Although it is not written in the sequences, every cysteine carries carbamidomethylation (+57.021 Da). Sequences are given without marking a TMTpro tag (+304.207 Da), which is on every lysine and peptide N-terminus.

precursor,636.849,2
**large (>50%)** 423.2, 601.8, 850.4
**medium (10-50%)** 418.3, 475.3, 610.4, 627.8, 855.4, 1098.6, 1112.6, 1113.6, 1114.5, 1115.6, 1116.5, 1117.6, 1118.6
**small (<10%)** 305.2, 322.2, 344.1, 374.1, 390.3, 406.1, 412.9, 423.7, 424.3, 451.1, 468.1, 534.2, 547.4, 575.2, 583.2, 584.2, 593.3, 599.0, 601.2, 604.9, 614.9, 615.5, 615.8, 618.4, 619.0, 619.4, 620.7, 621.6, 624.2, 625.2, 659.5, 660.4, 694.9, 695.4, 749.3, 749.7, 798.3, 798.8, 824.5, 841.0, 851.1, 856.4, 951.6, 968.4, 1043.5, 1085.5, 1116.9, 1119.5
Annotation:
y2 +FR 322.2
y3 +T 423.2
y6 +YPD 798.3
y7 +G 855.4
b1 +I 418.3
b2 +G 475.3
b5 +YPD 850.4
b6 +T 951.6
b7 +F 1098.6
y2-NH3 305.2
y3-NH3 406.1
a1 390.3
a3 610.4
p-H2O++ 627.8
y7 iso1 856.4
Best candidate: IGYPDTFR (confident, 98%)
Calculated mass: 1271.6835 Da
Explained intensity: 43%
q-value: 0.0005
From protein: Peptidase, M13 family (PepO) (KY5_7856, A0A291QN07)
Position in protein: 395-402
Protein's organism: Streptomyces formicae
Precursor neutral mass: 1271.683 Da

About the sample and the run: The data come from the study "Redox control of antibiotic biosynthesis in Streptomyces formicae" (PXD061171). Organism(s): Streptomyces formicae. The sample: material: whole-cell biomass; medium: SFM agar; time: 5 days growth. The peptides result from digestion with trypsin. The mass spectrometer used was Orbitrap Eclipse, with CID as the fragmentation method. MS2 resolution: low (0.5 m/z tolerance).